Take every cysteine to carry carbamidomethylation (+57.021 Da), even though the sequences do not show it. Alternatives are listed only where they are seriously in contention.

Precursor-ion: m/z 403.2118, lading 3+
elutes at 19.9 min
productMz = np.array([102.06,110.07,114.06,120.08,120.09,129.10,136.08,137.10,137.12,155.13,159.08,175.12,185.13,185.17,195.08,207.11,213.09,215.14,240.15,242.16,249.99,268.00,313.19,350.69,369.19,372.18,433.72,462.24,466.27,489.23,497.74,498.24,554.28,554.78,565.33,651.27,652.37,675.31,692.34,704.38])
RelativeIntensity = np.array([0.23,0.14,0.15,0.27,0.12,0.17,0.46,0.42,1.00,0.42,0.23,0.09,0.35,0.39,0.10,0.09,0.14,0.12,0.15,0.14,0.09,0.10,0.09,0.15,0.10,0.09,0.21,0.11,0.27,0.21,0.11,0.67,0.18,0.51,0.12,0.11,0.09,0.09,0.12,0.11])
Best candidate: VLEEEEQR(+10)R(+10)
Confidence in the match: very strong, 99%
Could also be: none
PTMs: a heavy SILAC label on R8 and a heavy SILAC label on R9 | Monoisotopic mass: 1206.6108 Da | Matched intensity: 33% | Bond coverage: 6 of 8 | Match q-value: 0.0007 | Observed mass: 1206.614 Da | Order not fixed by the main ion series: Q7-R8
Ion assignments: y1 +R(+10) 185.13; y3(2+) +QR(+10) 240.15; y5(2+) +EE 369.19; y6(2+) +E 433.72; y7(2+) +E 498.24; y8(2+) +L 554.78; y7-H2O(2+) 489.23; a2 185.17; internal LEE 372.18; imm E 102.06

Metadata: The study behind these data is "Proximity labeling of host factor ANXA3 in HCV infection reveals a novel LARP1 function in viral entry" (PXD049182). The study looks for host proteins near annexin A3 (ANXA3) in hepatitis C virus-infected hepatoma cells, using BioID2 proximity labeling with SILAC quantification. ANXA3-BioID2 or BioID2-only cells, HCV-infected or uninfected, were biotin-labeled. The sample: organism: Homo sapiens; hepatitis C virus; strain: Huh7.5; material: cell lysate streptavidin pull-down; extract: biotinylated proteins, streptavidin enrichment, in-gel trypsin digest. For digestion, trypsin was used. The fragmentation method was HCD, and the measurements were made on Q Exactive.